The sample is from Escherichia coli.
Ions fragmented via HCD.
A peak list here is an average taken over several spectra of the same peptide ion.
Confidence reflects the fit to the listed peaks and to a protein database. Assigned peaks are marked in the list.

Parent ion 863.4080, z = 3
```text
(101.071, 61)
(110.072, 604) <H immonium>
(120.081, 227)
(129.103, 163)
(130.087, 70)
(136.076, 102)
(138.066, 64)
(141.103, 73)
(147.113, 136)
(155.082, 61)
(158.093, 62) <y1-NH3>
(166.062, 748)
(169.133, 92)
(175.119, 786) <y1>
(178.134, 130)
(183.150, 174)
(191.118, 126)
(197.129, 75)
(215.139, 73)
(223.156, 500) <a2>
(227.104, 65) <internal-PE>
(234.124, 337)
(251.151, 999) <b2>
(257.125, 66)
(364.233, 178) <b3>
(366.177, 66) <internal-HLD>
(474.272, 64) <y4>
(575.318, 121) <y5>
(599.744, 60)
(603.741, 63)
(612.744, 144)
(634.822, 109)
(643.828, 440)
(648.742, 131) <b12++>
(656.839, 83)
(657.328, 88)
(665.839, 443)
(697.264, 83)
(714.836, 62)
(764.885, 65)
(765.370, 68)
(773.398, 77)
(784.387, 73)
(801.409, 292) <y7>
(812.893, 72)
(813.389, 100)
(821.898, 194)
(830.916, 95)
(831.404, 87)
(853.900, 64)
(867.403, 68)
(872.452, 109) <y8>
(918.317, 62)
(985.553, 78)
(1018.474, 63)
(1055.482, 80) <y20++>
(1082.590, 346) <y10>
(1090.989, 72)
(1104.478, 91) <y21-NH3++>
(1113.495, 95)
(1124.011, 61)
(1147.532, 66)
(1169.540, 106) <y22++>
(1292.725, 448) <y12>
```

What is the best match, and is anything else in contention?
- IHLDASM(+15.99)SC(+57.02)AGDPIPLAPETVAER + a sodium ion in place of a proton (+21.982 Da) (site open) (secure)

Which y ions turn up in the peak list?
y1, y4, y5, y7, y8, y10, y12, y20 and y22.

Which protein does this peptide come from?
D-tagatose-1,6-bisphosphate aldolase subunit GatZ (gatZ, P0C8J8), residues 121 to 144.